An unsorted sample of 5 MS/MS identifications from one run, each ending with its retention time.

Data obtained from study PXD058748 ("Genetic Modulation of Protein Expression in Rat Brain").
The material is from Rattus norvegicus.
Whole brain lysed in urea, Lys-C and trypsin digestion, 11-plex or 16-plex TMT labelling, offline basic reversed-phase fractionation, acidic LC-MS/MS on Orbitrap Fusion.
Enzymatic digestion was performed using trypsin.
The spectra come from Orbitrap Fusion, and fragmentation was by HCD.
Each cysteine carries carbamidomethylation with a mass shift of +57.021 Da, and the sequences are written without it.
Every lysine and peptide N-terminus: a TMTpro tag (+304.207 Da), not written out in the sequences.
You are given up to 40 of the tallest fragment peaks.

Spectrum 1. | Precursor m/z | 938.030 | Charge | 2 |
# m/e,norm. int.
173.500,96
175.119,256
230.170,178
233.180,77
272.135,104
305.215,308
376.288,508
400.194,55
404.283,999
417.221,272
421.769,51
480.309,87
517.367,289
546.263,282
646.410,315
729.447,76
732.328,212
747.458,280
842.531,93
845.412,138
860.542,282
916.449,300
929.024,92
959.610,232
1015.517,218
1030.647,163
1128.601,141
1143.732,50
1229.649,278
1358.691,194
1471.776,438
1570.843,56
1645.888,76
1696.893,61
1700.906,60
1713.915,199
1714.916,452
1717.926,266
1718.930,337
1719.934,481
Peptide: VLETLVALGEEQNR (99%)
Annotation:
175.119  y1
272.135  y2-NH3
305.215  whole tag
376.288  a1
400.194  y3-NH3
404.283  b1
417.221  y3
517.367  b2
546.263  y4
646.410  b3
729.447  b4-H2O
732.328  y6
747.458  b4
842.531  b5-H2O
845.412  y7
860.542  b5
916.449  y8
929.024  p-H2O(2+)
959.610  b6
1015.517  y9
1030.647  b7
1128.601  y10
1143.732  b8
1229.649  y11
1358.691  y12
1471.776  y13
Elution time: 94.0 minutes

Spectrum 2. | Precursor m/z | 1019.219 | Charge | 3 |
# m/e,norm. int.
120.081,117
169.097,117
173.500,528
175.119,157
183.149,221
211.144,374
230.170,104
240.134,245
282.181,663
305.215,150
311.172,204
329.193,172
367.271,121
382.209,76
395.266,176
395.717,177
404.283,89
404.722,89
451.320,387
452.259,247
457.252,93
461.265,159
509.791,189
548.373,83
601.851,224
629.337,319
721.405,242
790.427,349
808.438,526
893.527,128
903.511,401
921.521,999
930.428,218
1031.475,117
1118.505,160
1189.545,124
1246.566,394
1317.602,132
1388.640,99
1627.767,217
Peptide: SSLESIPLALLPAAAAGASTGEDTAGAGPR (90%)
Annotation:
169.097  internal PA
175.119  y1
183.149  internal IP-CO
211.144  internal IP
240.134  internal PAA
282.181  internal PLA
305.215  whole tag
311.172  internal PAAA
329.193  y3
382.209  internal PAAAA
395.266  internal IPLA
457.252  y5
461.265  b2-H2O
629.337  y7
721.405  b4
790.427  b5-H2O
808.438  b5
893.527  a6
903.511  b6-H2O
921.521  b6
930.428  y10
1031.475  y11
1118.505  y12
1189.545  y13
1246.566  y14
1317.602  y15
1388.640  y16
1627.767  y19
Elution time: 94.7 minutes

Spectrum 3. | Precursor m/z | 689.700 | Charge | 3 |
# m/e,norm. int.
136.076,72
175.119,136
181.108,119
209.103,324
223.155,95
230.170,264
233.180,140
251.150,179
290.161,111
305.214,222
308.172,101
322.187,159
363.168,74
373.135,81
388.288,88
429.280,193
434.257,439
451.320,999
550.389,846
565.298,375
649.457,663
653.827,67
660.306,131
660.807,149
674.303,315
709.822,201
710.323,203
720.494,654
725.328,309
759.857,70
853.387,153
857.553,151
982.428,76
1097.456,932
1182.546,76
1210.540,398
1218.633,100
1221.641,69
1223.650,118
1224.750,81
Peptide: EMCQEDLHAVVK (99%)
Annotation:
181.108  internal HA-CO
209.103  internal HA
223.155  internal LH-CO
251.150  internal LH
305.214  whole tag
308.172  internal HAV
322.187  internal LHA
373.135  internal QED
429.280  y5(2+)
434.257  b1
451.320  y1
550.389  y2
565.298  b2
649.457  y3
674.303  b8(2+)
709.822  b9(2+)
710.323  b9(2+)+i
720.494  y4
725.328  b3
853.387  b4
857.553  y5
982.428  b5
1097.456  b6
1182.546  a7
1210.540  b7
Elution time: 38.9 minutes

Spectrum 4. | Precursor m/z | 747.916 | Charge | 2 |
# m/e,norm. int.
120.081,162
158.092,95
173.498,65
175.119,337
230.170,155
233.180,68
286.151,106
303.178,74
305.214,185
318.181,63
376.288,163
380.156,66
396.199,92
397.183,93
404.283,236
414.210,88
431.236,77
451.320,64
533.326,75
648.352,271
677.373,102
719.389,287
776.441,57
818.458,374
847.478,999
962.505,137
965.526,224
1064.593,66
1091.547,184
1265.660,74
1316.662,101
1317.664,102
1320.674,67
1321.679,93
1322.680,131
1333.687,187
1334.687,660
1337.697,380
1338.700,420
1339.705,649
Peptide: VEDAVFVQQR (99%)
Annotation:
120.081  immonium F
158.092  y1-NH3
175.119  y1
286.151  y2-NH3
303.178  y2
305.214  whole tag
318.181  internal AVF
376.288  a1
404.283  b1
414.210  y3-NH3
431.236  y3
533.326  b2
648.352  b3
677.373  y5
719.389  b4
776.441  y6
818.458  b5
847.478  y7
962.505  y8
965.526  b6
1064.593  b7
1091.547  y9
Elution time: 41.4 minutes

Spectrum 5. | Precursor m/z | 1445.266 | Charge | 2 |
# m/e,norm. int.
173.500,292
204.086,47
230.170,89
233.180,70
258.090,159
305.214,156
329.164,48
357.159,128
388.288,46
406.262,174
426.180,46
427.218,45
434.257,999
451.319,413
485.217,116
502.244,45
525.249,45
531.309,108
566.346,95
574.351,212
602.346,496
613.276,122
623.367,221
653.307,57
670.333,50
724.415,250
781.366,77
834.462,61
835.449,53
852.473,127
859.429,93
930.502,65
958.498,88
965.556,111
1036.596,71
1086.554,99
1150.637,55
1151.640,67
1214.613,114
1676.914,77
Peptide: EPAPCVQQPTVEVNALQTGDK (99%)
Annotation:
258.090  internal PC
305.214  whole tag
357.159  internal PCV
406.262  a1
426.180  internal PAPC
427.218  internal PTVE
434.257  b1
451.319  y1
485.217  internal PCVQ
525.249  internal PAPCV
531.309  b2
566.346  y2
574.351  a3
602.346  b3
613.276  internal PCVQQ
623.367  y3
653.307  internal PAPCVQ
724.415  y4
834.462  y5-H2O
835.449  y5-NH3
852.473  y5
859.429  b5
930.502  a6
958.498  b6
965.556  y6
1036.596  y7
1086.554  b7
1150.637  y8
1151.640  y8+i
1214.613  b8
Elution time: 57.7 minutes